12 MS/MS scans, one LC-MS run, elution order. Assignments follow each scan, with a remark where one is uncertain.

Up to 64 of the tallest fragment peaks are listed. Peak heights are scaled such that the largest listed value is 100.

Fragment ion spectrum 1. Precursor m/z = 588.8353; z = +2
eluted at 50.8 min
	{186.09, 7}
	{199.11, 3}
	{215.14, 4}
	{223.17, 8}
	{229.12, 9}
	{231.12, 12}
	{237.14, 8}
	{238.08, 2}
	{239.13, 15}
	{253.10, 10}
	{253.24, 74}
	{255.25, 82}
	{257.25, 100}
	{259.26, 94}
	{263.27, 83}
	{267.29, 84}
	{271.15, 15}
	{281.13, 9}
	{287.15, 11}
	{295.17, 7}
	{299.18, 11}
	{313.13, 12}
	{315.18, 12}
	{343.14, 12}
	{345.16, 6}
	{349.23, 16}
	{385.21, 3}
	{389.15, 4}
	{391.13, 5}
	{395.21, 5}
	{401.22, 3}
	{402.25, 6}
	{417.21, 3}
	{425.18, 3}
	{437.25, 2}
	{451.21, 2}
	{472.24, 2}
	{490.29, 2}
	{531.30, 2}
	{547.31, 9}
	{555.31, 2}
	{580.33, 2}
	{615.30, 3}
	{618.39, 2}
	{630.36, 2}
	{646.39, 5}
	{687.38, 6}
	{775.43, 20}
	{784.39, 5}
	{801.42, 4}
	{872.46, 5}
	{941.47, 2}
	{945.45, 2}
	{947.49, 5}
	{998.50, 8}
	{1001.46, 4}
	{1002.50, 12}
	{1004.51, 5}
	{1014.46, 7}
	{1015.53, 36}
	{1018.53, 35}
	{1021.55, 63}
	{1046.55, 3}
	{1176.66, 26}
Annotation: y3 (402.25), y4 (531.30), y5 (630.36), y6 (687.38), y7 (801.42), y7^2 (401.22), b2 (490.29), b3 (547.31), b4 (646.39), b5 (775.43), y3-NH3 (385.21), y7-NH3 (784.39), a4 (618.39), p-NH3^2 (580.33), p (1176.66)
Proposed sequence: [TMTpro]-ANGVEINR
Estimated probability: 0.90
Mods: a TMTpro tag on the N-terminus; Elemental formula: C43[13C]7H86N14[15N]2O16; Precursor neutral mass: 1175.656 Da; Residues the ladder does not order: I6-R8

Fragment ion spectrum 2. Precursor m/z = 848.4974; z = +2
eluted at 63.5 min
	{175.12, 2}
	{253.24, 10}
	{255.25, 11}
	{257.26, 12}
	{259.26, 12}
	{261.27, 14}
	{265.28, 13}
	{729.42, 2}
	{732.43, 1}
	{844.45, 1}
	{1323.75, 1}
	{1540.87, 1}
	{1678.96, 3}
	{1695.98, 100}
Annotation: y1 (175.12), y6 (729.42), y7 (844.45), b6 (1323.75), p (1695.98)
Proposed sequence: [TMTpro]-K[TMTpro]DDEVQVVR
Estimated probability: 0.90
Mods: a TMTpro tag on the N-terminus and a TMTpro tag on K1; Elemental formula: C61[13C]14H128N16[15N]4O23; Precursor neutral mass: 1694.980 Da; Residues the ladder does not order: K1-D2, E4-Q6

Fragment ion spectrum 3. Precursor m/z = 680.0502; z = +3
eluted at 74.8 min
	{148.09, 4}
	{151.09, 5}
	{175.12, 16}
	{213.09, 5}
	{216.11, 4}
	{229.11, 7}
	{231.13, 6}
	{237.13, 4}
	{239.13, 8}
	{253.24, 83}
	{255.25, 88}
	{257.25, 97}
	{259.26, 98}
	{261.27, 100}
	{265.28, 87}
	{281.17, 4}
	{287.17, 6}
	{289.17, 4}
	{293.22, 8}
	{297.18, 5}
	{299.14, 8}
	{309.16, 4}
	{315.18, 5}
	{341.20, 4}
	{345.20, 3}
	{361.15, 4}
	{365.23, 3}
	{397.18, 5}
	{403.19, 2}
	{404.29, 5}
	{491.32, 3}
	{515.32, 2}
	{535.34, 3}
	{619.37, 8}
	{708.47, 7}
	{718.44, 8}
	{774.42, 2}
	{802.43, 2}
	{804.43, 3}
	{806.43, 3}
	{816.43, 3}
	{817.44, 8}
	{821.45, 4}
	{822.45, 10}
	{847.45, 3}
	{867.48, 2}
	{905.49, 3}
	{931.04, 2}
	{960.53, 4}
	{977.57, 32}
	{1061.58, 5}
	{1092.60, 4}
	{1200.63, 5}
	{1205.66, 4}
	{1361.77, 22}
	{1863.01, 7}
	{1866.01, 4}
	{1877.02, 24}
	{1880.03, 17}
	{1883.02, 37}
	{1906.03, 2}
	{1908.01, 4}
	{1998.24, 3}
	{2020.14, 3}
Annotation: y1 (175.12), y3 (708.47), y6 (977.57), y7 (1092.60), y11^2 (774.42), b1 (404.29), b2 (491.32), b3 (619.37), b4 (718.44), b7 (1061.58), y6-NH3 (960.53)
Proposed sequence: [TMTpro]-VSQVVEDGPDTK[TMTpro]R
Estimated probability: 0.90
Mods: a TMTpro tag on the N-terminus and a TMTpro tag on K12; Elemental formula: C75[13C]14H150N20[15N]4O29; Precursor neutral mass: 2037.129 Da; Residues the ladder does not order: V5-E6, G8-D10, T11-K12

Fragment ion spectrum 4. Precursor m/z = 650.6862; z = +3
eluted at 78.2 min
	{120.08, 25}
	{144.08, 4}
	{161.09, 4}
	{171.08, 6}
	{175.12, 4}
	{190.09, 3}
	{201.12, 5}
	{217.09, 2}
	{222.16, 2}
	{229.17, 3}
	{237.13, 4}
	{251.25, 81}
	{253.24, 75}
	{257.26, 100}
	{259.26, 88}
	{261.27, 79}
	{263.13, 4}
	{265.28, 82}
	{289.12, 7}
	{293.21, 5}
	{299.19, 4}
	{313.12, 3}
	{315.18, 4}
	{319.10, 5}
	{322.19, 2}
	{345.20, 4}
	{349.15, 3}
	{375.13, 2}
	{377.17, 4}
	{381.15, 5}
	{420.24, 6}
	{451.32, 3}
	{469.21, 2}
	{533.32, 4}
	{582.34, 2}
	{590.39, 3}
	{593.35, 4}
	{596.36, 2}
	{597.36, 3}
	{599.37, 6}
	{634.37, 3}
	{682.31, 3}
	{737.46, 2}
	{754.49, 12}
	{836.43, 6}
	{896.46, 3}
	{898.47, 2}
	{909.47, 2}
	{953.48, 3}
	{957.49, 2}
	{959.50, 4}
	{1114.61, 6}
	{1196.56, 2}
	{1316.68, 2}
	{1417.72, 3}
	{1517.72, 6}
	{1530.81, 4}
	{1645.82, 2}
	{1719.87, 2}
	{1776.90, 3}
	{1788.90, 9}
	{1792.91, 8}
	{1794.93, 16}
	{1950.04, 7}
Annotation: y1 (451.32), y3 (754.49), y7 (1114.61), y9 (1316.68), y10 (1417.72), y11 (1530.81), b1 (420.24), b2 (533.32), b3 (634.37), b5 (836.43), b9 (1196.56), y2-NH3 (590.39), y3-NH3 (737.46), p (1950.04), immonium F (120.08)
Proposed sequence: [TMTpro]-DITSDTSGDFRK[TMTpro]
Estimated probability: 0.90
Mods: a TMTpro tag on the N-terminus and a TMTpro tag on K12; Elemental formula: C71[13C]14H138N18[15N]4O29; Precursor neutral mass: 1949.037 Da; Residues the ladder does not order: S4-D5, T6-D9, F10-R11

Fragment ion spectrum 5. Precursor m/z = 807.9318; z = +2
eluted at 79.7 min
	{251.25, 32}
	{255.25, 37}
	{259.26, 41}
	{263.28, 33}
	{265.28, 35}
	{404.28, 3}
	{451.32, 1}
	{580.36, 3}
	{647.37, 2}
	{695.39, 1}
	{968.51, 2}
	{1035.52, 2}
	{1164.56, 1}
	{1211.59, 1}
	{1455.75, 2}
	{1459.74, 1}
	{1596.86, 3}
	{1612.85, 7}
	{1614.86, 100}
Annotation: y1 (451.32), y2 (580.36), y3 (695.39), y5 (968.51), y8 (1211.59), b1 (404.28), b4 (647.37), b7 (1035.52), b8 (1164.56), p (1614.86)
Proposed sequence: [TMTpro]-VAGDC[Carbamidomethyl]LDEK[TMTpro]
Estimated probability: 0.90
Mods: a TMTpro tag on the N-terminus, carbamidomethylation on C5 and a TMTpro tag on K9; Elemental formula: C56[13C]14H117N13[15N]4O23S; Precursor neutral mass: 1613.849 Da; Residues the ladder does not order: A2-D4, C5-L6

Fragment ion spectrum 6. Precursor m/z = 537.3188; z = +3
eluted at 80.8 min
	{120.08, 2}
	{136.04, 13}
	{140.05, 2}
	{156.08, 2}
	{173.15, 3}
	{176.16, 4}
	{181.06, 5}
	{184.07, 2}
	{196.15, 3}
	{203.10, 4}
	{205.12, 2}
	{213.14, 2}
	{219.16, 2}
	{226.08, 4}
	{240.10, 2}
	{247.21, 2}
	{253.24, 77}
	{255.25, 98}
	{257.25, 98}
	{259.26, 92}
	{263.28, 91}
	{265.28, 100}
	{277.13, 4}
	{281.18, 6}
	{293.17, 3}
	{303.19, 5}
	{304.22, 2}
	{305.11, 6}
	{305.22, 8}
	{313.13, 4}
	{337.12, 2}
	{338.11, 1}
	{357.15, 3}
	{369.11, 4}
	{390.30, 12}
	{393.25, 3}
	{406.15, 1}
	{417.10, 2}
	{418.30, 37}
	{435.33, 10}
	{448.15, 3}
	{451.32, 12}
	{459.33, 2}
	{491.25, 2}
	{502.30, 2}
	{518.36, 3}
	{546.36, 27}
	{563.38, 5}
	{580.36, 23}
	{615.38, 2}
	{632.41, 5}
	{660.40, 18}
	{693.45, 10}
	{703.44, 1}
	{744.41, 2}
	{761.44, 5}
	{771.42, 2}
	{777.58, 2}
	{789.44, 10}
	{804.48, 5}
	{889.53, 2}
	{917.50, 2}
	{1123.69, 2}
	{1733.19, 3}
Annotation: y1 (451.32), y2 (580.36), y3 (693.45), b1 (418.30), b2 (546.36), b3 (660.40), b4 (789.44), b5 (917.50), y4-NH3 (804.48), a1 (390.30), a2 (518.36), a3 (632.41)
Proposed sequence: [TMTpro]-LQNEQLEK[TMTpro]
Estimated probability: 0.99
Mods: a TMTpro tag on the N-terminus and a TMTpro tag on K8; Elemental formula: C58[13C]14H122N14[15N]4O22; Precursor neutral mass: 1608.935 Da; Residues the ladder does not order: none

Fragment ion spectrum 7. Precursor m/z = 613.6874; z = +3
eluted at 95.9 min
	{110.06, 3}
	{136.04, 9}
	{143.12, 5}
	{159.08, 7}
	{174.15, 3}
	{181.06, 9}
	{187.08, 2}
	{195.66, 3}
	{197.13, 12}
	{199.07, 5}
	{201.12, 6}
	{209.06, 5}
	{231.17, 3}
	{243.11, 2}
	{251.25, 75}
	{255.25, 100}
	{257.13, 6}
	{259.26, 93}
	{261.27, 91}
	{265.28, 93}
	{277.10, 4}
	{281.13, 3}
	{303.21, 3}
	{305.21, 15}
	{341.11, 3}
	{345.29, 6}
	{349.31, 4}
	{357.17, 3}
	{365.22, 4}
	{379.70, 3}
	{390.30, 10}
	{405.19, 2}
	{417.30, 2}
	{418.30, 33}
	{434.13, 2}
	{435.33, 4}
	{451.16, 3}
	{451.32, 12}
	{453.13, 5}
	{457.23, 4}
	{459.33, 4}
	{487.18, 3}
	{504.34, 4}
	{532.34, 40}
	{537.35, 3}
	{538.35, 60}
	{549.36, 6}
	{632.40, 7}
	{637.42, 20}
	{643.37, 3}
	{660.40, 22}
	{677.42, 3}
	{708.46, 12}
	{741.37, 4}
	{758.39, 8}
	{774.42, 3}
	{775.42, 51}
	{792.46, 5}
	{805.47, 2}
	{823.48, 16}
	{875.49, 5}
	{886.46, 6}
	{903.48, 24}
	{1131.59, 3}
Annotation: y1 (451.32), y2 (538.35), y3 (637.42), y4 (708.46), y5 (823.48), b1 (418.30), b2 (532.34), b3 (660.40), b4 (775.42), b5 (903.48), b7 (1131.59), y5-H2O (805.47), b3-NH3 (643.37), b4-NH3 (758.39), b5-NH3 (886.46), a1 (390.30), a2 (504.34), a3 (632.40), a5 (875.49), internal DQL (357.17), tag ion (305.21)
Proposed sequence: [TMTpro]-LNQDQLDAVSK[TMTpro]
Estimated probability: 0.99
Mods: a TMTpro tag on the N-terminus and a TMTpro tag on K11; Elemental formula: C67[13C]14H137N17[15N]4O26; Precursor neutral mass: 1838.040 Da; Residues the ladder does not order: none

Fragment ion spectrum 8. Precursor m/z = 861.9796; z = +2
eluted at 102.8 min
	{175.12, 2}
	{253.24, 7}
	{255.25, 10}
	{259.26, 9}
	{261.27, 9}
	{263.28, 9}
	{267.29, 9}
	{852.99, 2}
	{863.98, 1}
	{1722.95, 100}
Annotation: y1 (175.12), p-H2O^2 (852.99), p (1722.95)
Proposed sequence: [TMTpro]-ITESVAETAQTIR
Estimated probability: 0.60
Alternatives: something else 0.40
Precursor neutral mass: 1721.945 Da

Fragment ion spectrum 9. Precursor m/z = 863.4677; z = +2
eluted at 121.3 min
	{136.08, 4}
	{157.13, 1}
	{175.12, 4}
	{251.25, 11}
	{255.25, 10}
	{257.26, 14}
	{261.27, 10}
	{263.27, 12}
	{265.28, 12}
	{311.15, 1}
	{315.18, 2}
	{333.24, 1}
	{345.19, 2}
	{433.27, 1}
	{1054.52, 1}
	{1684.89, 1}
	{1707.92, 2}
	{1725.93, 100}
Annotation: y1 (175.12), b1 (433.27), b6 (1054.52), p (1725.93), immonium Y (136.08)
Proposed sequence: [TMTpro]-QLSYEEAEALIR
Estimated probability: 0.90
Mods: a TMTpro tag on the N-terminus; Elemental formula: C70[13C]7H125N17[15N]2O25; Precursor neutral mass: 1724.921 Da; Residues the ladder does not order: L2-E6, A7-I11

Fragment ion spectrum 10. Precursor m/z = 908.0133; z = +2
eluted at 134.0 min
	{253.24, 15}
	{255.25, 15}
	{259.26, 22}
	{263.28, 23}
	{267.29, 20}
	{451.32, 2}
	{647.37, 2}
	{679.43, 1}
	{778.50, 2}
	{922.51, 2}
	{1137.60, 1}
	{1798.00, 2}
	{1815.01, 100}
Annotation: y1 (451.32), y3 (679.43), y4 (778.50), b3 (647.37), b5 (922.51), p (1815.01)
Proposed sequence: [TMTpro]-NLDFQDVLDK[TMTpro]
Estimated probability: 0.90
Mods: a TMTpro tag on the N-terminus and a TMTpro tag on K10; Elemental formula: C69[13C]14H133N15[15N]4O25; Source protein: RNA-splicing ligase RtcB homolog (Rtcb, A0A061IPK2); Precursor neutral mass: 1814.012 Da; Residues the ladder does not order: N1-D3, F4-Q5, L8-D9

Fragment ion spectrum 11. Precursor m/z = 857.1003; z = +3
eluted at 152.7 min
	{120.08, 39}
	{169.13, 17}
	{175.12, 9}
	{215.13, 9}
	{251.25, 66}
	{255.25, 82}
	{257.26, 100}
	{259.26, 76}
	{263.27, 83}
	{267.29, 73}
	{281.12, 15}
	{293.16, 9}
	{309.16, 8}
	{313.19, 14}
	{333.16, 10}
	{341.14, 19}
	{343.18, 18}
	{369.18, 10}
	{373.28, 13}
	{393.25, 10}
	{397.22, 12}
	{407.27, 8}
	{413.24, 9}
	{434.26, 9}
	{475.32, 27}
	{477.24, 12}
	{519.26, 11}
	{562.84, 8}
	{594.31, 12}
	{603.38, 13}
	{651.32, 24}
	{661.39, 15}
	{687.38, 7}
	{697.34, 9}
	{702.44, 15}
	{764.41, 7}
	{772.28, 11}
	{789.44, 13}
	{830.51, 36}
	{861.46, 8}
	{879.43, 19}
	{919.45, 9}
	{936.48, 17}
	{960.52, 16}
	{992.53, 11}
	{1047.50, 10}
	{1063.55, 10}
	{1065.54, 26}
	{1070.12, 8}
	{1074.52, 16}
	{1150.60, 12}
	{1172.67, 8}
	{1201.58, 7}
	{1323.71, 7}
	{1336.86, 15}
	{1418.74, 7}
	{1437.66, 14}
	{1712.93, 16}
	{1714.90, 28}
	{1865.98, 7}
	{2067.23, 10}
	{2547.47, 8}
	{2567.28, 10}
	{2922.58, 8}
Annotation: y1 (175.12), y5 (594.31), y6 (651.32), y7 (764.41), y8 (879.43), y9 (992.53), y10 (1063.55), y12 (1323.71), b2 (475.32), b8 (1074.52), y4-H2O (519.26), immonium F (120.08)
Proposed sequence: [TMTpro]-GIPDGSENGDFLALDLGGTNFR
Estimated probability: 0.90
Mods: a TMTpro tag on the N-terminus; Elemental formula: C106[13C]7H174N28[15N]2O38; Precursor neutral mass: 2568.279 Da; Residues the ladder does not order: G1-I2, P3-N8, G9-D10, F11-L12, G18-F21

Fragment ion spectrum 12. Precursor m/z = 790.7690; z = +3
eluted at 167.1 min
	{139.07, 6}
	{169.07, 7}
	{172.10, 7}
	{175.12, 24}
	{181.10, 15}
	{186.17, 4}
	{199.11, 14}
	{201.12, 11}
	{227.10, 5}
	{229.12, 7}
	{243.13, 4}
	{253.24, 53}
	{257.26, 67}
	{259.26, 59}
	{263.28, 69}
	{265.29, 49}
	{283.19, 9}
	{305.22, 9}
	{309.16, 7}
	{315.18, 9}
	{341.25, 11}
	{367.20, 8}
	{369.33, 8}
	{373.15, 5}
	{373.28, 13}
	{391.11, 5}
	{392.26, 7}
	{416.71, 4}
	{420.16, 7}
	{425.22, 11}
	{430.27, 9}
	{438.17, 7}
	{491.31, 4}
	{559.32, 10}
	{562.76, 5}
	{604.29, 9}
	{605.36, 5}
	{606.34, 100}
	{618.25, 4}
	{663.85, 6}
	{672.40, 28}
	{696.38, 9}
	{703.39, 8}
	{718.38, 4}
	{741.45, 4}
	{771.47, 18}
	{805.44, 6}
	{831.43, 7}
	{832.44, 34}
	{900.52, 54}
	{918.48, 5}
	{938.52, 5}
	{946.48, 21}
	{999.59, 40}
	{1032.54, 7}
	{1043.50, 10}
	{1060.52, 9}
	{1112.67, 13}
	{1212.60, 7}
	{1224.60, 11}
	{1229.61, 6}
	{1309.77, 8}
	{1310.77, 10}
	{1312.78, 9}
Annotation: y1 (175.12), y4 (430.27), y5 (559.32), y6 (672.40), y7 (771.47), y8 (900.52), y9 (999.59), y10 (1112.67), y12 (1310.77), b2 (491.31), b3 (606.34), b4 (703.39), b5 (832.44), b6 (946.48), b7 (1060.52), b7-NH3 (1043.50), a6 (918.48), tag ion (305.22)
Proposed sequence: [TMTpro]-SVDPENNPTLVEVLEGVVR
Estimated probability: 0.99
Mods: a TMTpro tag on the N-terminus; Elemental formula: C97[13C]7H173N25[15N]2O35; Precursor neutral mass: 2369.285 Da; Residues the ladder does not order: S1-V2, P8-T9, G16-V18

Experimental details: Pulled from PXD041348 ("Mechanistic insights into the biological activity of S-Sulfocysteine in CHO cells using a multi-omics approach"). The sample comes from Cricetulus griseus. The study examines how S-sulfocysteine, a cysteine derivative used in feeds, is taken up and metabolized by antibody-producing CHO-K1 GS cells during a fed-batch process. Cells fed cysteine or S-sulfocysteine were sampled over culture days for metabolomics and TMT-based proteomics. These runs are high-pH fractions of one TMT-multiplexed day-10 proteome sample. Sample details: run type: fraction series; strain: CHO-K1 GS; material: cells; extract: tryptic peptides, high pH reversed-phase fraction; fraction: fraction 2. Enzymatic digestion was performed using trypsin. The data come from timsTOF Pro.